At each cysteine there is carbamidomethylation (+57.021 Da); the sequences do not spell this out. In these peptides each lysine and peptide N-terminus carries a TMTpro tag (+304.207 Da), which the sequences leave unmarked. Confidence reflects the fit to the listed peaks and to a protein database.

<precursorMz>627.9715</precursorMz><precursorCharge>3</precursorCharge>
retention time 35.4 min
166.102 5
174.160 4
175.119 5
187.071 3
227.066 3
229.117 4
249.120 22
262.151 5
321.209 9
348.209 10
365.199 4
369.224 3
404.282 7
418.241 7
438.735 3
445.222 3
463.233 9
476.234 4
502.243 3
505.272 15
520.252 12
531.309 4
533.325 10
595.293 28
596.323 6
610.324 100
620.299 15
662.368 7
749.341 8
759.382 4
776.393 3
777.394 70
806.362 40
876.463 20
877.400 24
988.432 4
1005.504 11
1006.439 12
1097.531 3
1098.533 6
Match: VEEDVEAGEDSGVSR
Confidence: secure
Alternatives: none found
Mods: only the fixed ones
Theoretical neutral mass: 1880.8924 Da
Mass error: +0.1 ppm
Intensity explained: 53%
Cleavages seen: 13 of 14
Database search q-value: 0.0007
From protein: 1-phosphatidylinositol 4,5-bisphosphate phosphodiesterase eta-2 (Plch2, A2AP18)
Position in protein: 637-651
Residues whose order the peaks leave open: G12-V13
Peak labels: b4 (777.394); y8 (806.362); y9 (877.400); b5 (876.463); y5 (505.272); y6 (620.299); y10 (1006.439); b6 (1005.504); b2 (533.325); y7 (749.341); b1 (404.282); b3 (662.368); y4 (418.241); y2 (262.151); y1 (175.119); internal-VE (229.117); y10-H2O (988.432); b4-H2O (759.382); internal-GE (187.071)

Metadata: Biological source: Mus musculus. Sample details: extract: streptavidin-enriched biotinylated proteins; fraction: fraction 1. Digestion of the proteins employed trypsin. The data were collected using HCD fragmentation.